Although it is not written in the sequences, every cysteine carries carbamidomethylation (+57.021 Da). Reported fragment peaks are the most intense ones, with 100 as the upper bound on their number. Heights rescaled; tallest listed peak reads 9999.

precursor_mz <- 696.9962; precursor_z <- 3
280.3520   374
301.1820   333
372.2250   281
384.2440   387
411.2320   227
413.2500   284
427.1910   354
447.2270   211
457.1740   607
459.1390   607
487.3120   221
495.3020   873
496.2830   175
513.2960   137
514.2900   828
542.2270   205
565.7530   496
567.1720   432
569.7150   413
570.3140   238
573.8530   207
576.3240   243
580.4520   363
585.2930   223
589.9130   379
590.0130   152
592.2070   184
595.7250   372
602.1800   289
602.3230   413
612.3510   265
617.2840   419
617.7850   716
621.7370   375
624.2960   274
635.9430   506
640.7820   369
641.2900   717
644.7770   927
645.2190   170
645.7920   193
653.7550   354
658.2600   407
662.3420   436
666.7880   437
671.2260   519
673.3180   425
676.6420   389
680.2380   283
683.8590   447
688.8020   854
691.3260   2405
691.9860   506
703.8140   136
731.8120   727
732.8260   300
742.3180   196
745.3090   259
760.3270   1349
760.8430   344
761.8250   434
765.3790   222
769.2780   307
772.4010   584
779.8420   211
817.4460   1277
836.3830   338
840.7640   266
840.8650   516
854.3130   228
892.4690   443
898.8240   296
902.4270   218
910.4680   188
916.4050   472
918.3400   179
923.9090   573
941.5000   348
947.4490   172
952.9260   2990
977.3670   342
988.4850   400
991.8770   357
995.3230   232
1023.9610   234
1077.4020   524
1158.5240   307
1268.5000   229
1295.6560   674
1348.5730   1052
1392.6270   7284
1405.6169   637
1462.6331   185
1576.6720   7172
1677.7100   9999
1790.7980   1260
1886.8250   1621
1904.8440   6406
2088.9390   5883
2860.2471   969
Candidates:
* ALGGLTGGGGDDEGDSKGEQLR [firm]
Chemical formula: C83H137N27O36
Mass error: -2.5 ppm
Bonds covered: 12 of 21
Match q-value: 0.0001
Measured neutral mass: 2087.967 Da
Order taken from the database: D12-D15, S16-K17, G18-R22
Interpreted peaks: 513.2960 b6, 570.3140 b7, 585.2930 y5-NH3, 602.3230 y5, 617.2840 y11 2+, 673.3180 y21 3+, 691.3260 parent-NH3 3+, 731.8120 y14 2+, 760.3270 y15 2+, 779.8420 y16-H2O 2+, 817.4460 y7, 952.9260 y20 2+, 1348.5730 y12, 1405.6169 y13, 1462.6331 y14, 1576.6720 y16, 1677.7100 y17, 1790.7980 y18, 1886.8250 y20-H2O, 1904.8440 y20

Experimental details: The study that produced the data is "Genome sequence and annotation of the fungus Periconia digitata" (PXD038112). Sample source (organism): Periconia digitata. Conditions of this sample: strain: Y3 (CNCM I-4278); material: mycelium. Digestion of the proteins employed trypsin. Spectra were acquired on timsTOF Pro.